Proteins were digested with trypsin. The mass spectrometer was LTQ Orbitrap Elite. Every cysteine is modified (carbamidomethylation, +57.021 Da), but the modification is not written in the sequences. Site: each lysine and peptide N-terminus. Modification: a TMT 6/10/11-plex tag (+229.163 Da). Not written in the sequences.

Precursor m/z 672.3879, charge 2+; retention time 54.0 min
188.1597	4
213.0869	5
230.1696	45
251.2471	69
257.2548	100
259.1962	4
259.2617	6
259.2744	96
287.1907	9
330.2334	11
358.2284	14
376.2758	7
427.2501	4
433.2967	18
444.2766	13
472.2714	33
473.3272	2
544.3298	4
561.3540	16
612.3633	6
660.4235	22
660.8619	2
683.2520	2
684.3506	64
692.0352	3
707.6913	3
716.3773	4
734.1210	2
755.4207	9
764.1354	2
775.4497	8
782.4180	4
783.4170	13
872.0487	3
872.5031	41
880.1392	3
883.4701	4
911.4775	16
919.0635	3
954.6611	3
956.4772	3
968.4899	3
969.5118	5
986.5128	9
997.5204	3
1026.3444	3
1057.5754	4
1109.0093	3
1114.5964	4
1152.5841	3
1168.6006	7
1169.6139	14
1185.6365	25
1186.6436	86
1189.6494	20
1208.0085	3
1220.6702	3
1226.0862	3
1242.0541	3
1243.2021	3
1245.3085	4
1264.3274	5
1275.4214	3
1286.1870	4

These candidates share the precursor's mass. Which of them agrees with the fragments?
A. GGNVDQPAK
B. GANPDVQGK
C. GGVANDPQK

GANPDVQGK (B). Series b and y, matched ions: 4 for A, 14 for B and 4 for C.

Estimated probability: 0.99
Peak annotations: [(376.2758, "y1"), (433.2967, "y2"), (561.3540, "y3"), (660.4235, "y4"), (775.4497, "y5"), (872.5031, "y6"), (1057.5754, "y8"), (287.1907, "b1"), (358.2284, "b2"), (472.2714, "b3"), (684.3506, "b5"), (783.4170, "b6"), (911.4775, "b7"), (968.4899, "b8"), (544.3298, "y3-NH3"), (969.5118, "y7-NH3"), (259.1962, "a1"), (330.2334, "a2"), (444.2766, "a3"), (755.4207, "a6"), (230.1696, "cleaved tag")]